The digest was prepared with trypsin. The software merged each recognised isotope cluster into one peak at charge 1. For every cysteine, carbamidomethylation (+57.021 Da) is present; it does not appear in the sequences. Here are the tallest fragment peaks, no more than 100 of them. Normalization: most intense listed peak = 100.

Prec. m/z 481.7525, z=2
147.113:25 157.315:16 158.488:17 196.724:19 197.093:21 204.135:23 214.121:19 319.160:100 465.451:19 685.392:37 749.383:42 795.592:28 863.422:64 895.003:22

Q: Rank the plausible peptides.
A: VNGM[Oxidation]LLN[Deamidated]GK (near certain, 98%)

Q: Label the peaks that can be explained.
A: y1 (147.113); y2 (204.135); y3 (319.160); y7 (749.383); y8 (863.422); b2 (214.121); y7-CH4SO (685.392); b2-NH3 (197.093)

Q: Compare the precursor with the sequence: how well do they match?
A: The calculated m/z equals 481.7524; accordingly, the error equals +0.2 ppm.